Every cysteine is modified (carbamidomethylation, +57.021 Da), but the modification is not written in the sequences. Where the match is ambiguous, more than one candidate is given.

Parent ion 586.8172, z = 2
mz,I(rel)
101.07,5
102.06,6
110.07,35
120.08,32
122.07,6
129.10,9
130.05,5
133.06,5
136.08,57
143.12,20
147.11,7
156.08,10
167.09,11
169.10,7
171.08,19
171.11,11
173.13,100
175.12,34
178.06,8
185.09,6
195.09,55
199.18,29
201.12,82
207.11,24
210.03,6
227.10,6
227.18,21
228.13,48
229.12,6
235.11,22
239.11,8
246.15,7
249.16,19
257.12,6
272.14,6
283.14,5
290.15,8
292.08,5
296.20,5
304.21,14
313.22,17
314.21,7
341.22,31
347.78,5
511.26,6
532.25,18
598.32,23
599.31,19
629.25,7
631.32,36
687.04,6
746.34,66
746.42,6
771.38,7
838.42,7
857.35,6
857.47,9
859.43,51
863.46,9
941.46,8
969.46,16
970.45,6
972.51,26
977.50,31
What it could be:
1) SIILDVNQDR - 99%
Modified residues: none | Chemical formula: C49H85N15O18 | Calculated mass: 1171.6197 Da | Precursor mass error: +0.1 ppm | Intensity explained: 37% | Cleavages seen: 7 of 9 | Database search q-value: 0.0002 | Organism: Homo sapiens | Precursor neutral mass: 1171.620 Da
Peak assignments: 101.07 immonium Q, 173.13 a2, 175.12 y1, 201.12 b2, 272.14 y2-H2O, 290.15 y2, 296.20 b3-H2O, 314.21 b3, 532.25 y4, 631.32 y5, 746.34 y6, 859.43 y7, 972.51 y8

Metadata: The sample was sourced from Homo sapiens. Digested with trypsin. The measurements used Q Exactive HF as the mass spectrometer and HCD for fragmentation.